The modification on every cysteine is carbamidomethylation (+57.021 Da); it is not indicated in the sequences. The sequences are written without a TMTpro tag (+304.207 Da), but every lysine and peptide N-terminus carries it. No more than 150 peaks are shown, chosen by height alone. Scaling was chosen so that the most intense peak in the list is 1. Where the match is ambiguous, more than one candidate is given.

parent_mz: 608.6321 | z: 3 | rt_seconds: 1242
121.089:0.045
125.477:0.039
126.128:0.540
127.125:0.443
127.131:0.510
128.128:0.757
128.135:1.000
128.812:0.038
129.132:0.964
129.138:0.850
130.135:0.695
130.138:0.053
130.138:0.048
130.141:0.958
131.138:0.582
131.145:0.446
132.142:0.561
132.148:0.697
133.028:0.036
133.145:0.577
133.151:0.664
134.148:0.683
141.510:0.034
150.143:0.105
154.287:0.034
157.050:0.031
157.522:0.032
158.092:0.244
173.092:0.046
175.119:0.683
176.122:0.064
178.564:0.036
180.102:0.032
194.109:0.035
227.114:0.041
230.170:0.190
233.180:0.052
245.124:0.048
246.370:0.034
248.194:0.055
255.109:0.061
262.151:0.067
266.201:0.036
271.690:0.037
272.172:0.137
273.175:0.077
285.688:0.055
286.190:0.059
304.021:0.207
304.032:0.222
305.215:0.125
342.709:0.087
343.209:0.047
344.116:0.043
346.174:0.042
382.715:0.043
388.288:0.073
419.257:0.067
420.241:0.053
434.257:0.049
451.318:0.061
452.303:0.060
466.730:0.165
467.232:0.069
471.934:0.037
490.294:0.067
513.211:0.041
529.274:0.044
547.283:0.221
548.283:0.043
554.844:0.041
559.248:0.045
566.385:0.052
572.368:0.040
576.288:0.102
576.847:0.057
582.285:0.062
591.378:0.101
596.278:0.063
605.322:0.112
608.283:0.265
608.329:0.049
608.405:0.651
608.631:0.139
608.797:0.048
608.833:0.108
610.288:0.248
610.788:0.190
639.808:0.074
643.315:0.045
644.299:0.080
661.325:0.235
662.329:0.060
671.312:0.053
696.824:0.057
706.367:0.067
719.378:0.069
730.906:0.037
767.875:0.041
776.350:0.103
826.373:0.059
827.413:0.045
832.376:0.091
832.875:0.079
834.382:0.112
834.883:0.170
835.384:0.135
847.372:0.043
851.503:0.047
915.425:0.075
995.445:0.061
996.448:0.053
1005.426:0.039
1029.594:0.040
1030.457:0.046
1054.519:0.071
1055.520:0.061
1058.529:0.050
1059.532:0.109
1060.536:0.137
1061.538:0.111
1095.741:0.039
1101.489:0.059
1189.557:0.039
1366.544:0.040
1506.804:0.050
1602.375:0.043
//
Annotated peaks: 126.128 [tag reporter]; 127.125 [tag reporter]; 127.131 [tag reporter]; 128.128 [tag reporter]; 128.135 [tag reporter]; 129.132 [tag reporter]; 129.138 [tag reporter]; 130.135 [tag reporter]; 130.138 [tag reporter]; 130.138 [tag reporter]; 130.141 [tag reporter]; 131.138 [tag reporter]; 131.145 [tag reporter]; 132.142 [tag reporter]; 132.148 [tag reporter]; 133.145 [tag reporter]; 133.151 [tag reporter]; 134.148 [tag reporter]; 158.092 [y1-NH3]; 175.119 [y1]; 176.122 [y1 M+1]; 245.124 [y2-NH3]; 262.151 [y2]; 305.215 [intact tag]; 346.174 [y3-NH3]; 419.257 [b1]; 466.730 [y8++]; 467.232 [y8++ M+1]; 490.294 [b2]; 529.274 [y5-H2O]; 547.283 [y5]; 548.283 [y5 M+1]; 582.285 [b8++]; 605.322 [b3]; 608.631 [parent+++]; 610.288 [y11++]; 610.788 [y11++ M+1]; 643.315 [y6-H2O]; 644.299 [y6-NH3]; 661.325 [y6]; 662.329 [y6 M+1]; 706.367 [b4]; 776.350 [y7]; 915.425 [y8-NH3]; 1030.457 [y9-NH3]; 1101.489 [y10-NH3]
Rank 1: NADTADRDNPSTSR (confidence 0.99)
Chemical formula: C65[13C]7H119N23[15N]2O30; Error: +0.8 ppm; Explained intensity: 70%; Precursor neutral mass: 1822.874 Da

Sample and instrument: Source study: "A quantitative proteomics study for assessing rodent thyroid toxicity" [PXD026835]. The sample is from Rattus norvegicus. Experimental condition: strain: Wistar (RjHan:WI), male; material: liver; fraction: 2. For digestion, trypsin was used. Peptides were fragmented with HCD and the spectra were recorded on Q Exactive HF.